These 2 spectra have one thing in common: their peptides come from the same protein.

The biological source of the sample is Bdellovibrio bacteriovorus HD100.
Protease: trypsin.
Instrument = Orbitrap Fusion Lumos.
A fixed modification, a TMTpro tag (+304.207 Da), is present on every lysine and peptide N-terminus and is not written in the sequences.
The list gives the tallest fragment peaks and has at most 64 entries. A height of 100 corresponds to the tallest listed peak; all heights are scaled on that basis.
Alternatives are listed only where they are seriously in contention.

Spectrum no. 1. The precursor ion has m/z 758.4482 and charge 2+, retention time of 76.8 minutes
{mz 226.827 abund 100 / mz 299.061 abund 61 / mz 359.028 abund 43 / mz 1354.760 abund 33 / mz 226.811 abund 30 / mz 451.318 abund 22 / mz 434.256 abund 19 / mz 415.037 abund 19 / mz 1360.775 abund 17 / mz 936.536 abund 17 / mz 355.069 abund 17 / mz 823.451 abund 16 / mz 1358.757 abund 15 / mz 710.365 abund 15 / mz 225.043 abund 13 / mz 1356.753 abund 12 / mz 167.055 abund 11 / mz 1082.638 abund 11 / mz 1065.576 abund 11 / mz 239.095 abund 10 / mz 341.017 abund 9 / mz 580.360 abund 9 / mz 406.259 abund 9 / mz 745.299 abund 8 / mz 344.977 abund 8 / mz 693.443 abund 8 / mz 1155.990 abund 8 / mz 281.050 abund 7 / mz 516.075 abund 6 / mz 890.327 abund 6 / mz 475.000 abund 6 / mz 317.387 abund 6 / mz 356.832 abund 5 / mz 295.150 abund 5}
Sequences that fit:
1) EFELLEK, probability 0.98
Assignments:
- y1, 451.318
- b1, 434.256
- b5, 936.536
- b4, 823.451
- b3, 710.365
- y6, 1082.638
- b6, 1065.576
- y2, 580.360
- a1, 406.259
- y3, 693.443

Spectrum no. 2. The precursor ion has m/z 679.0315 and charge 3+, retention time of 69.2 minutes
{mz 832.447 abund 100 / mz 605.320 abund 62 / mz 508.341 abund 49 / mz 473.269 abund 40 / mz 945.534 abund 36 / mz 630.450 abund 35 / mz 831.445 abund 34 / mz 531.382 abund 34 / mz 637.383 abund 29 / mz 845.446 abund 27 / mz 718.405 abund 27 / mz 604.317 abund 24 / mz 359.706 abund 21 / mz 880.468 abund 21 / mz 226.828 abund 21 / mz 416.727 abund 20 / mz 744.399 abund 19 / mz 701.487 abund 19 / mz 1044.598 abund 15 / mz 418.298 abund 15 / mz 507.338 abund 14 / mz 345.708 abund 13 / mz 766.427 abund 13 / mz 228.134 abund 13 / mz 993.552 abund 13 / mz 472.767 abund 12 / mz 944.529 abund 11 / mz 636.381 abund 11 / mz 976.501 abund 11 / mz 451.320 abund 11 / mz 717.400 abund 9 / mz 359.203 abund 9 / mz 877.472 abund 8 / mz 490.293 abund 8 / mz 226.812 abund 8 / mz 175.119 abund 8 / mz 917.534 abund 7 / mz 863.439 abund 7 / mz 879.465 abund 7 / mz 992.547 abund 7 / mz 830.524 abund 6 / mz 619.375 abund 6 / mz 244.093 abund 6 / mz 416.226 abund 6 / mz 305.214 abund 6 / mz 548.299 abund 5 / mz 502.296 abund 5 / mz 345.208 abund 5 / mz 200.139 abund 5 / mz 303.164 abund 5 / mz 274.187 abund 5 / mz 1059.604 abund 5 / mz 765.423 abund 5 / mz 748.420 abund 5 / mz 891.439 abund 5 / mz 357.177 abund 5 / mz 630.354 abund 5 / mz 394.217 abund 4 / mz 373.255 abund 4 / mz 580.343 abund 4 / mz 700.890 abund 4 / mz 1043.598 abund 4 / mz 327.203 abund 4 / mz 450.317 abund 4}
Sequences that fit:
1) ILVAEDNMTNQEVVR, probability 0.99
Assignments:
- b3, 630.450
- b2, 531.382
- y7, 845.446
- y6, 744.399
- b4, 701.487
- b1, 418.298
- y1, 175.119
- b5, 830.524
- tag ion, 305.214
- y4, 502.296
- y2, 274.187
- b7, 1059.604
- int. QEV, 357.177
- y5, 630.354
- y3, 373.255
Apparently also in the isolation window: GQDINLVLNEEGK [z=3] - y1 451.320, b2 490.293, y2 508.341, b3 605.320, y3 637.383, b4 718.405, y4 766.427, b5 832.447, y5 880.468, b6 945.534, y6 993.552, b7 1044.598

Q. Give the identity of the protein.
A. Sensory/regulatory protein RpfC (Bd3430, Q6MHV5).

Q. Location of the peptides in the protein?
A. EFELLEK (91-97), ILVAEDNMTNQEVVR (485-499).

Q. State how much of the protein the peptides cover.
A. A total of 22 of 734 residues (3%).